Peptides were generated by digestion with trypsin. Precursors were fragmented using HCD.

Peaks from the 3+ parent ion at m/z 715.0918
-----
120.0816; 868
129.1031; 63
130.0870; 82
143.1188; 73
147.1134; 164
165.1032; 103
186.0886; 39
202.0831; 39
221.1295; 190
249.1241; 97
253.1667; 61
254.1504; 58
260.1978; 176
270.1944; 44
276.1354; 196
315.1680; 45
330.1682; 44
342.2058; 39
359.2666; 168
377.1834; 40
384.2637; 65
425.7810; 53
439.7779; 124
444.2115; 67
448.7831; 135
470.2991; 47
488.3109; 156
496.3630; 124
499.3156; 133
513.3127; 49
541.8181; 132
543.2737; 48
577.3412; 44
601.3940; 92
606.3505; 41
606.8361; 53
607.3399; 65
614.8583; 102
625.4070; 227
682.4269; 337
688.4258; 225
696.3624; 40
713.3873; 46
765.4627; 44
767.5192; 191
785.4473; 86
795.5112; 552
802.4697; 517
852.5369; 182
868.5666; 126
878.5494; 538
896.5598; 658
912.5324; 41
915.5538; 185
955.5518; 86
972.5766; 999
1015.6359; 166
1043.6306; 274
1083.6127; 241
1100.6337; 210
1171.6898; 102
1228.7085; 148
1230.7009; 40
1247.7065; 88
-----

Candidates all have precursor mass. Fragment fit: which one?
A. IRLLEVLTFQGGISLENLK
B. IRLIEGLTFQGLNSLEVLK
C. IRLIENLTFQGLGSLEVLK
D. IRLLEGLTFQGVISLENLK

Which one? B, IRLIEGLTFQGLNSLEVLK.

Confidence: 0.99
Fragment matches:
147.11	y1
260.20	y2
359.27	y3
488.31	y4
601.39	y5
688.43	y6
802.47	y7
915.55	y8
972.58	y9
1100.63	y10
1247.71	y11
270.19	b2
496.36	b4
625.41	b5
682.43	b6
795.51	b7
896.56	b8
448.78	b8^2
1043.63	b9
1171.69	b10
1228.71	b11
614.86	b11^2
129.10	y1-18
130.09	y1-17
470.30	y4-18
785.45	y7-17
955.55	y9-17
1083.61	y10-17
541.82	y10-18^2
253.17	b2-17
878.55	b8-18
439.78	b8-18^2
513.31	b9-18^2
577.34	b10-18^2
606.35	b11-17^2
767.52	a7
868.57	a8
1015.64	a9
186.09	QG internal
202.08	NS internal
221.13	TF-28 internal
249.12	TF internal
276.14	FQ internal
315.17	LNS internal
330.17	SLE internal
342.21	LEV internal
377.18	TFQ internal
444.21	NSLE internal
120.08	immonium F